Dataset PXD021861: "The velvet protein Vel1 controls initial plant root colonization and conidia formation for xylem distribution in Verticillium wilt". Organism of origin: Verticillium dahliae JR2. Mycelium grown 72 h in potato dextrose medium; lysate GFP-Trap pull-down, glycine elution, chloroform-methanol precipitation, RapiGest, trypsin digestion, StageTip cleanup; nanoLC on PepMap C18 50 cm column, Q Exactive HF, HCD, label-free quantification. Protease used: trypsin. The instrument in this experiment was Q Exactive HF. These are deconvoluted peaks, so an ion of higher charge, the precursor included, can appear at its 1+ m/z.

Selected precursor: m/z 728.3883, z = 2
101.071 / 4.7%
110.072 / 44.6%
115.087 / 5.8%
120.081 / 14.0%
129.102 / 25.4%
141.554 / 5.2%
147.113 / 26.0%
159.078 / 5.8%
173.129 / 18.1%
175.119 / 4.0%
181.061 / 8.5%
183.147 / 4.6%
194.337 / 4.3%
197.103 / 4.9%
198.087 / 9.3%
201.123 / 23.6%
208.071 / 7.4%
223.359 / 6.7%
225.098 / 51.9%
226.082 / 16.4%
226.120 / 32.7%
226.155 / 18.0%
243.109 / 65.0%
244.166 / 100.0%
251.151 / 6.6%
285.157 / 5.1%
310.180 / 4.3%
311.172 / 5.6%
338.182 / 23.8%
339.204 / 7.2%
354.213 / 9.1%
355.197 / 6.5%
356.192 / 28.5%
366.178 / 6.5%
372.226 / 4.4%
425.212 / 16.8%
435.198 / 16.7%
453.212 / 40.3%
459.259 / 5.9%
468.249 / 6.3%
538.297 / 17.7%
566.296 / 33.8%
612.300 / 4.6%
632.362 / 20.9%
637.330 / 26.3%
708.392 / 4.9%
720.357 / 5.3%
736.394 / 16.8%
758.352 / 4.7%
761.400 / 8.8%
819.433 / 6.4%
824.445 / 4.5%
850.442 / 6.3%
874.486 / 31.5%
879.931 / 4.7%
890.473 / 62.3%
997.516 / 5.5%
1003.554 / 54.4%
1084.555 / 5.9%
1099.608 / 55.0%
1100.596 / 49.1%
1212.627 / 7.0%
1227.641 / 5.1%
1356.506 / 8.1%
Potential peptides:
#1 DLSHLAVNFSQPK (prob. 90%)
Formula: C65H102N18O20
Calculated mass: 1454.7518 Da
Mass error: +7.0 ppm
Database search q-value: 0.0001
From protein: Large ribosomal subunit protein uL6 alpha-beta domain-containing protein (BJF96_g2285, A0A2J8ETP8)
Position in protein: 37-49
Precursor neutral mass: 1454.762 Da
Residues the ladder does not order: D1-L2, S3-H4
Labelled peaks: 147.11 y1, 244.17 y2, 372.23 y3, 459.26 y4, 720.36 y6, 819.43 y7, 890.47 y8, 1003.55 y9, 1227.64 y11, 453.21 b4, 566.30 b5, 637.33 b6, 736.39 b7, 850.44 b8, 997.52 b9, 1084.56 b10, 129.10 y1-H2O, 226.16 y2-H2O, 354.21 y3-H2O, 355.20 y3-NH3, 435.20 b4-H2O, 201.12 a2, 425.21 a4, 538.30 a5, 197.10 internal-SH-CO, 225.10 internal-SH, 226.12 internal-QP, 251.15 internal-HL, 285.16 internal-AVN, 338.18 internal-LSH, 101.07 imm. Q, 110.07 imm. H, 120.08 imm. F